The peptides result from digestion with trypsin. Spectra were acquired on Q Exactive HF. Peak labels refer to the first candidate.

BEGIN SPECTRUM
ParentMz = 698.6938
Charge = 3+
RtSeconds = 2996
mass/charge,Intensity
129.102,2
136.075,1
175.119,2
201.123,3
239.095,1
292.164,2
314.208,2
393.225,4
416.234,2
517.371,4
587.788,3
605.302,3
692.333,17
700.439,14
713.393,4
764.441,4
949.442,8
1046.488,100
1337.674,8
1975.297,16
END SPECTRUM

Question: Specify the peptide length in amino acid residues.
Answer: Length: 20 residues.

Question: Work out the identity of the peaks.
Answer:
136.075  imm. Y
175.119  y1
201.123  b2
292.164  int. YK
314.208  b3
393.225  y3
587.788  y11(2+)
605.302  y5
692.333  y6
949.442  y9
1046.488  y10
1337.674  y12

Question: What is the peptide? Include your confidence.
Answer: TVLMAAGLYKPAADSPDFAR, confident, 99%

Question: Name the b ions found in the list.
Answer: b2 and b3.